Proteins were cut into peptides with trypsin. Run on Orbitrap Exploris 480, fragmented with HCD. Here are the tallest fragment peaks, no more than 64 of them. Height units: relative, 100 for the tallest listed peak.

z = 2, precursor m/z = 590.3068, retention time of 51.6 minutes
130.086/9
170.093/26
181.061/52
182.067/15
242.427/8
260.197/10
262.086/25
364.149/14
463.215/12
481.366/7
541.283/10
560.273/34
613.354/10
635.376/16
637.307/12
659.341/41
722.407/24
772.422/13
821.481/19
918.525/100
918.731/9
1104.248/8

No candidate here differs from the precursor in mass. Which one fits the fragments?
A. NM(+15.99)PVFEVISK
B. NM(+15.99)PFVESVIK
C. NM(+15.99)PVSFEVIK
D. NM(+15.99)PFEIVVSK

Which one? C, NM(+15.99)PVSFEVIK. b and y ions with a match: 4 for A, 4 for B, 6 for C and 3 for D.

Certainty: 0.99
Fragment annotation:
y_1-NH3+ 130.086
y_2+ 260.197
b_2+ 262.086
internal SFE 364.149
internal PVSFE 560.273
y_5+ 635.376
internal PVSFEV 659.341
y_6+ 722.407
y_7+ 821.481
y_8+ 918.525